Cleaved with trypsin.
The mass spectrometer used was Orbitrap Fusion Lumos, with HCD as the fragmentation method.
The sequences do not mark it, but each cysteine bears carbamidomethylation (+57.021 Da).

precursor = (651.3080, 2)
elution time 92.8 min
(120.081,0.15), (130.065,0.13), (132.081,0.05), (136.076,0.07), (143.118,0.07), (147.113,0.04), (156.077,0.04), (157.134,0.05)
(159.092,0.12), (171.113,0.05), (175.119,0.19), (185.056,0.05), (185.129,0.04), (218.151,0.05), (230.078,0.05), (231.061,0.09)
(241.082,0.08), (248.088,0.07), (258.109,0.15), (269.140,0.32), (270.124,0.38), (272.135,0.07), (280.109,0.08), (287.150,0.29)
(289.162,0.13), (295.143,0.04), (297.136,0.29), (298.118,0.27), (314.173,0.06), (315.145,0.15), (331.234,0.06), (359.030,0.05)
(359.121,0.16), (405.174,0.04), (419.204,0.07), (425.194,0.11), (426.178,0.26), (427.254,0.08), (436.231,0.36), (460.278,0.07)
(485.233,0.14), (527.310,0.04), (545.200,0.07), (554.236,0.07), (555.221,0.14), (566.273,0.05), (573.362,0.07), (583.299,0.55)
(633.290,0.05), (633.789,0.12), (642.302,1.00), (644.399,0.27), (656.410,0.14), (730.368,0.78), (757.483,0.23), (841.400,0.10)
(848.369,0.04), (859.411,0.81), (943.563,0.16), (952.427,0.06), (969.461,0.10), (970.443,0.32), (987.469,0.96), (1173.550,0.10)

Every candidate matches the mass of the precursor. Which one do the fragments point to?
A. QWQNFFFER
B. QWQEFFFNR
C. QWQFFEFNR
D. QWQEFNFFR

QWQEFFFNR, option B. Matched b and y ions: 5 for A, 9 for B, 7 for C and 7 for D.

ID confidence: confident, 99%
Identified fragments: y1 +R at 175.119 | y2 +N at 289.162 | y3 +F at 436.231 | y4 +F at 583.299 | y5 +F at 730.368 | y6 +E at 859.411 | y7 +Q at 987.469 | y8 +W at 1173.550 | b2 +QW at 315.145 | y2-17 at 272.135 | y3-17 at 419.204 | y4-17 at 566.273 | y6-18 at 841.400 | y7-18 at 969.461 | y7-17 at 970.443 | y7-18^2 at 485.233 | b2-18 at 297.136 | b2-17 at 298.118 | b3-18 at 425.194 | b3-17 at 426.178 | b4-18 at 554.236 | b4-17 at 555.221 | b6-18 at 848.369 | a2 at 287.150 | precursor-18^2 at 642.302 | int QE at 258.109 | int FF at 295.143 | immonium F at 120.081 | immonium W at 159.092
Further peaks fit a co-eluting peptide: DDQWIAIELAK, charge 2, m/z 651.34; its peaks: y1 at 147.113 | y2 at 218.151 | b2 at 231.061 | y3 at 331.234 | b3 at 359.121 | y4 at 460.278 | b4 at 545.200 | y5 at 573.362 | y6 at 644.399 | y7 at 757.483 | y8 at 943.563